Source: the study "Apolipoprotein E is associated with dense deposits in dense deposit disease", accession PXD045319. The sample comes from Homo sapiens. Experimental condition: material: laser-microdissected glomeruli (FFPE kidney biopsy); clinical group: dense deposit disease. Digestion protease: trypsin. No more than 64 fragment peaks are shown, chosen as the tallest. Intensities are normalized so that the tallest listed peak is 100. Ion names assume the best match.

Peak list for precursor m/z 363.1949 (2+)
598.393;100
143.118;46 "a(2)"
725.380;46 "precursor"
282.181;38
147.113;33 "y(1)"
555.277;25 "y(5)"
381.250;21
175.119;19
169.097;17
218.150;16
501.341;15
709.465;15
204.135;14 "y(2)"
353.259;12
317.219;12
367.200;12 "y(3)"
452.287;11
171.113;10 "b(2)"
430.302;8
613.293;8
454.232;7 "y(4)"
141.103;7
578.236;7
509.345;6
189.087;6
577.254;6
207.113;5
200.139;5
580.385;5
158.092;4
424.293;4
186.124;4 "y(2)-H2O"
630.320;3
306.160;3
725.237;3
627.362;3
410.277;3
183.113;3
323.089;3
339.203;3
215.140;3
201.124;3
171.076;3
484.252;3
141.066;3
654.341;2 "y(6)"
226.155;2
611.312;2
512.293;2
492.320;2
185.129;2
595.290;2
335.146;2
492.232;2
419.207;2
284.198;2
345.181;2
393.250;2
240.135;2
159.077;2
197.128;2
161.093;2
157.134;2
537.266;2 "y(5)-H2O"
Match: AVTSYGK [99%]
Mods: none | Chemical formula: C32H52N8O11 | Calculated mass: 724.3756 Da | Intensity explained: 32% | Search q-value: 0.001 | Protein match: Nidogen-1 (NID1, P14543) | Residues: 1155-1161 | Precursor neutral mass: 724.375 Da | Specificity: one end was not made by the enzyme | Order not shown by the fragments: none